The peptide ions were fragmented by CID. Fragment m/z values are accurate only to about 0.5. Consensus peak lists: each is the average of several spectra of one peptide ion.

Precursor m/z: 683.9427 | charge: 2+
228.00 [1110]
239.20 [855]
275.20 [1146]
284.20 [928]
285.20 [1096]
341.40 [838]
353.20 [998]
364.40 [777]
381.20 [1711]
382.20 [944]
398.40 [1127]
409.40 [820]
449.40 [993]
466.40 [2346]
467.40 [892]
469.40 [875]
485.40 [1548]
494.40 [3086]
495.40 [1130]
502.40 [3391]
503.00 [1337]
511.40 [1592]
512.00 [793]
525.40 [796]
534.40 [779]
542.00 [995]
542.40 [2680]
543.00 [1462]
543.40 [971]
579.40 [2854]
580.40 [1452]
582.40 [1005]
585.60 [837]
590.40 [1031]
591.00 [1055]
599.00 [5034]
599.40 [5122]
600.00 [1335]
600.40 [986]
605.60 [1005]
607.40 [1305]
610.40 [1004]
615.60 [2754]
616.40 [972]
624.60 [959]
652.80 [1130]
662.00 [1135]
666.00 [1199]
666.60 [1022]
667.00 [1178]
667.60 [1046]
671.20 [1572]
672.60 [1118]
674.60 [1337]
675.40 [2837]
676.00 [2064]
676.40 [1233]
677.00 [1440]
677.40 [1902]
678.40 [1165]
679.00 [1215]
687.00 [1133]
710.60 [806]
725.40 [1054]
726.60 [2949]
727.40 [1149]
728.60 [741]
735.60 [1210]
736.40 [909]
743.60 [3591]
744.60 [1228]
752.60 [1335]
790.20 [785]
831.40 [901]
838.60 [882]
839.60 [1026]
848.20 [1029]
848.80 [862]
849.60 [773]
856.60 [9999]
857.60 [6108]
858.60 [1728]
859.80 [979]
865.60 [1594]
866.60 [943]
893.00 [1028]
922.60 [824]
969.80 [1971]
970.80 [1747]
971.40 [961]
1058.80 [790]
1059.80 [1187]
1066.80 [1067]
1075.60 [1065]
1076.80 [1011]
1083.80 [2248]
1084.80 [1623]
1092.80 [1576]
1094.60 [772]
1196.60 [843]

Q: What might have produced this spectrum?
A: GILNILQLNLKK
Reliability: near certain, 99%
Other possibilities: none

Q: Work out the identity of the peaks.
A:
275.20 y2
284.20 b3
398.40 b4
485.40 y4-NH3 or y8²⁺
494.40 b5-NH3
495.40 b5-NH3+i
502.40 y4
511.40 b5
542.40 y9²⁺
599.00 y10²⁺
615.60 y5
616.40 y5+i
624.60 b6
726.60 y6-NH3
727.40 y6-NH3+i
743.60 y6
744.60 y6+i
752.60 b7
839.60 y7-NH3
856.60 y7
857.60 y7+i
865.60 b8
866.60 b8+i
969.80 y8
1066.80 y9-NH3
1083.80 y9
1084.80 y9+i
1092.80 b10

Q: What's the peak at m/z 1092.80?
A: m/z 1092.80 is b10: the first 10 residues (GILNILQLNL), charge 1+.

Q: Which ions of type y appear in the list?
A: y2, y4, y5, y6, y7, y8, y9 and y10.